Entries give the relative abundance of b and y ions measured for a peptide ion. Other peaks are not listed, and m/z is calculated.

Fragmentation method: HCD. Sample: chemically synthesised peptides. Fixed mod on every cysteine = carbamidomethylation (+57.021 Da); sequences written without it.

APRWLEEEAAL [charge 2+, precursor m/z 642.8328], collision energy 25
132.1019 Th / 14 [y1], 203.1390 Th / 28 [y2], 274.1761 Th / 4 [y3],
325.1983 Th / 2 [b3], 377.2057 Th / 2 [b6^2], 403.2187 Th / 1 [y4],
441.7271 Th / 5 [b7^2], 506.2484 Th / 58 [b8^2], 541.7669 Th / 100 [b9^2],
577.2855 Th / 38 [b10^2], 624.3616 Th / 8 [b5], 753.4042 Th / 10 [b6],
882.4468 Th / 10 [b7], 1011.4894 Th / 26 [b8], 1082.5265 Th / 47 [b9],
1153.5636 Th / 19 [b10]

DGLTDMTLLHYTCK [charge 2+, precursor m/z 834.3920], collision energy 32
147.1128 Th / 12 [y1], 173.0557 Th / 15 [b2], 286.1397 Th / 59 [b3],
307.1435 Th / 45 [y2], 387.1874 Th / 33 [b4], 408.1911 Th / 48 [y3],
502.2144 Th / 18 [b5], 518.2682 Th / 4 [y8^2], 571.2545 Th / 67 [y4],
583.7885 Th / 17 [y9^2], 633.2549 Th / 6 [b6], 641.3019 Th / 14 [y10^2],
691.8258 Th / 39 [y11^2], 708.3134 Th / 100 [y5], 734.3026 Th / 10 [b7],
748.3678 Th / 9 [y12^2], 776.8785 Th / 16 [y13^2], 821.3975 Th / 64 [y6],
847.3866 Th / 8 [b8], 934.4815 Th / 46 [y7], 960.4706 Th / 3 [b9],
1035.5292 Th / 67 [y8], 1097.5295 Th / 13 [b10], 1166.5697 Th / 48 [y9],
1260.5929 Th / 7 [b11], 1281.5966 Th / 62 [y10], 1361.6406 Th / 4 [b12],
1382.6443 Th / 53 [y11]

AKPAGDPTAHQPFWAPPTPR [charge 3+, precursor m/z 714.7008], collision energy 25
175.1190 Th / 1 [y1], 200.1394 Th / 45 [b2], 272.1717 Th / 2 [y2],
284.1661 Th / 9 [y5^2], 297.1921 Th / 1 [b3], 319.6847 Th / 1 [y6^2],
368.2292 Th / 1 [b4], 470.2722 Th / 3 [y4], 473.7407 Th / 2 [b10^2],
486.2585 Th / 1 [y8^2], 534.7849 Th / 15 [y9^2], 537.7700 Th / 24 [b11^2],
540.2776 Th / 6 [b6], 567.3250 Th / 40 [y5], 586.2964 Th / 1 [b12^2],
598.8142 Th / 3 [y10^2], 638.3621 Th / 14 [y6], 659.8306 Th / 4 [b13^2],
667.3436 Th / 3 [y11^2], 752.8702 Th / 4 [b14^2], 788.3888 Th / 8 [b15^2],
801.9124 Th / 27 [y14^2], 809.4152 Th / 1 [b9], 824.4413 Th / 11 [y7],
859.4259 Th / 1 [y15^2], 887.9366 Th / 9 [y16^2], 923.4552 Th / 5 [y17^2],
946.4741 Th / 4 [b10], 971.9816 Th / 100 [y18^2], 1068.5625 Th / 27 [y9],
1074.5327 Th / 6 [b11], 1196.6211 Th / 3 [y10], 1333.6801 Th / 1 [y11],
1602.8176 Th / 1 [y14]

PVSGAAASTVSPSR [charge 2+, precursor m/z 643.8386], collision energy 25
175.1190 Th / 3 [y1], 197.1284 Th / 62 [b2], 284.1605 Th / 22 [b3],
341.1819 Th / 9 [b4], 359.2037 Th / 16 [y3], 412.2191 Th / 28 [b5],
446.2358 Th / 26 [y4], 483.2562 Th / 27 [b6], 545.3042 Th / 11 [y5],
545.7780 Th / 7 [y12^2], 554.2933 Th / 22 [b7], 595.3122 Th / 3 [y13^2],
641.3253 Th / 7 [b8], 646.3519 Th / 17 [y6], 733.3839 Th / 42 [y7],
742.3730 Th / 4 [b9], 804.4210 Th / 40 [y8], 841.4414 Th / 7 [b10],
875.4581 Th / 40 [y9], 946.4952 Th / 10 [y10], 1003.5167 Th / 18 [y11],
1090.5487 Th / 100 [y12], 1189.6172 Th / 7 [y13]

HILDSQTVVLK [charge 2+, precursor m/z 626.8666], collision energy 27
147.1128 Th / 17 [y1], 251.1503 Th / 52 [b2], 260.1969 Th / 17 [y2],
359.2653 Th / 6 [y3], 364.2343 Th / 5 [b3], 398.2034 Th / 3 [b7^2],
447.7376 Th / 5 [b8^2], 458.3337 Th / 3 [y4], 479.2613 Th / 6 [b4],
497.2718 Th / 3 [b9^2], 694.3519 Th / 3 [b6], 774.4720 Th / 8 [y7],
795.3995 Th / 12 [b7], 889.4989 Th / 16 [y8], 894.4680 Th / 14 [b8],
993.5364 Th / 21 [b9], 1002.5830 Th / 100 [y9], 1106.6205 Th / 6 [b10],
1115.6670 Th / 22 [y10]

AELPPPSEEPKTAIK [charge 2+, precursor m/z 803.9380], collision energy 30
147.1128 Th / 2 [y1], 201.0870 Th / 10 [b2], 260.1969 Th / 1 [y2],
314.1711 Th / 4 [b3], 331.2340 Th / 1 [y3], 411.2238 Th / 2 [b4],
432.2816 Th / 1 [y4], 550.3033 Th / 7 [y10^2], 598.8297 Th / 28 [y11^2],
647.3561 Th / 100 [y12^2], 657.4294 Th / 3 [y6], 703.8981 Th / 5 [y13^2],
786.4720 Th / 1 [y7], 915.5146 Th / 1 [y8], 1002.5466 Th / 1 [y9],
1099.5994 Th / 10 [y10], 1196.6521 Th / 18 [y11], 1293.7048 Th / 11 [y12]